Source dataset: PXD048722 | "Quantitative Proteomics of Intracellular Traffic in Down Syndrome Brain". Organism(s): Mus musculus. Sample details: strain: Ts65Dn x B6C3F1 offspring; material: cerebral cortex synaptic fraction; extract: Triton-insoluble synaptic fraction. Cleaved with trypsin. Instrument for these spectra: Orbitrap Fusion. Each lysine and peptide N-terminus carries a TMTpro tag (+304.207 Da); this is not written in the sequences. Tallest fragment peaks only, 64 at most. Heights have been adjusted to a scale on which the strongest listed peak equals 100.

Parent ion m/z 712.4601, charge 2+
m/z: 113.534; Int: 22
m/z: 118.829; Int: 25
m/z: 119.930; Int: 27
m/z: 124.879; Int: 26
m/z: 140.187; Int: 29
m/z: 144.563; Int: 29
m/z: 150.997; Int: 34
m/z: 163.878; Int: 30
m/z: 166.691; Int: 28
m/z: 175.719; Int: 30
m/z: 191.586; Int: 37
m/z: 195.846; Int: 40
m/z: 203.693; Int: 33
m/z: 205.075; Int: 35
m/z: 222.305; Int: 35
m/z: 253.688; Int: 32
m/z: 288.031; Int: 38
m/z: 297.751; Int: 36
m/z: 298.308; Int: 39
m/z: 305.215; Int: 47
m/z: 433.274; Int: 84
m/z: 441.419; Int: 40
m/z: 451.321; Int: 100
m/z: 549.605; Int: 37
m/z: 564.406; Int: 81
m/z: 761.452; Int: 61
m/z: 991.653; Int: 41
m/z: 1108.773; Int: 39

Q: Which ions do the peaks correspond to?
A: 305.22: whole tag; 433.27: b1; 451.32: y1; 564.41: y2; 761.45: b4; 991.65: y6

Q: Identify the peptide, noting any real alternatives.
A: QISQVLK
P(correct): 90%
Lower-ranked matches: none found

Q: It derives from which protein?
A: Rho GTPase-activating protein 35 (Arhgap35, Q91YM2), residues 750 to 756.

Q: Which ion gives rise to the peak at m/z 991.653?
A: The peak at m/z 991.653 is assigned to y6, which represents the last 6 residues (ISQVLK), charge 1+.

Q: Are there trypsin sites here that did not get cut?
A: No site was missed.